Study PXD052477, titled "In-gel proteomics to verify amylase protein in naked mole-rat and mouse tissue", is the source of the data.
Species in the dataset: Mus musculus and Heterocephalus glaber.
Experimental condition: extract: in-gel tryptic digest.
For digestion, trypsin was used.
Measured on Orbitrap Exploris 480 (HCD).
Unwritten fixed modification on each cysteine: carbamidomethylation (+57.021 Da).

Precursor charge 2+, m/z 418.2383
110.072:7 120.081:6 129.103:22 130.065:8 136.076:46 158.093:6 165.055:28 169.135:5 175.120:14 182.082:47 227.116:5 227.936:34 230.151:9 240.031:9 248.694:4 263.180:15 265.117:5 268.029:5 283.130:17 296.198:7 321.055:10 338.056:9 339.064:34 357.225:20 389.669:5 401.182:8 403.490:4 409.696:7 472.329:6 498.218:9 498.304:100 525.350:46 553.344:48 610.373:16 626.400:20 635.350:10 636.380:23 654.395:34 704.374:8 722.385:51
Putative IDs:
1) LSRPVTY - 98%
Modified residues: none
Theoretical neutral mass: 834.4600 Da
Precursor mass error: +2.5 ppm
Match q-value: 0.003
Observed mass: 834.462 Da
Ions assigned: 136.08 (immonium Y), 182.08 (y1), 265.12 (y2-H2O), 283.13 (y2), 357.23 (b3), 525.35 (a5), 553.34 (b5), 626.40 (a6), 635.35 (y5), 636.38 (b6-H2O), 654.40 (b6), 704.37 (y6-H2O), 722.39 (y6)